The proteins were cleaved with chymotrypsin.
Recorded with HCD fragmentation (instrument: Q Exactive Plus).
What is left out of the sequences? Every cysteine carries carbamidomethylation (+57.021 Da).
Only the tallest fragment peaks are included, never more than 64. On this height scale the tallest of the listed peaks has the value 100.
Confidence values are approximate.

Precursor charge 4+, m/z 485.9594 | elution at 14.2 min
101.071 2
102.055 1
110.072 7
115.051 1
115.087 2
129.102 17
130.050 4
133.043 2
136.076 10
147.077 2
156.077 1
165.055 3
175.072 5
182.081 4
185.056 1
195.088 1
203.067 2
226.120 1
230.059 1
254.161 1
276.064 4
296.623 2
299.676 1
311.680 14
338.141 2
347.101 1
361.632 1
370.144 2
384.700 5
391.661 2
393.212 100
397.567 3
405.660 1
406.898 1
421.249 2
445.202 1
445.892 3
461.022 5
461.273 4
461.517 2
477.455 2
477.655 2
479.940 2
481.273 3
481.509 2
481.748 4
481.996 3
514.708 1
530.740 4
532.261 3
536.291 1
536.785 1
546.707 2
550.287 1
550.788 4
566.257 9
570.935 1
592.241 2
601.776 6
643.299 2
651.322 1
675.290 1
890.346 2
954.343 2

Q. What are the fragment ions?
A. {"y(1) +Y": 182.081, "y(4) +HGR": 532.261, "y(6)++ +PR": 393.212, "y(8)++ +CD": 530.740, "y(9)++ +A": 566.257, "y(10)++ +A": 601.776, "y(11)++ +M[Oxidation]": 675.290, "b(2) +DS": 203.067, "b(4) +KN": 445.202, "b(5) +M[Oxidation]": 592.241, "b(5)++": 296.623, "b(6)++ +M[Oxidation]": 370.144, "b(7)++ +A": 405.660, "y(6)-NH3++": 384.700, "y(11)-CH4SO++": 643.299, "b(2)-H2O": 185.056, "b(6)-NH3++": 361.632, "a(2)": 175.072, "internal-HG": 195.088, "internal-PR": 254.161, "internal-CD": 276.064, "internal-ACD": 347.101, "immonium H": 110.072, "immonium C(cam)": 133.043, "immonium Y": 136.076}

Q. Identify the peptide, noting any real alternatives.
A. DSKNM[Oxidation]M[Oxidation]AACDPRHGRY 99%

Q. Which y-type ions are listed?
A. y1, y4, y6, y8, y9, y10 and y11.

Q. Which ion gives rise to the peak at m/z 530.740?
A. At m/z 530.740: y(8)++, corresponding to the last 8 residues (CDPRHGRY), charge 2+.

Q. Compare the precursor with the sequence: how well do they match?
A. The mass error is -0.1 ppm, as the calculated m/z is 485.9595.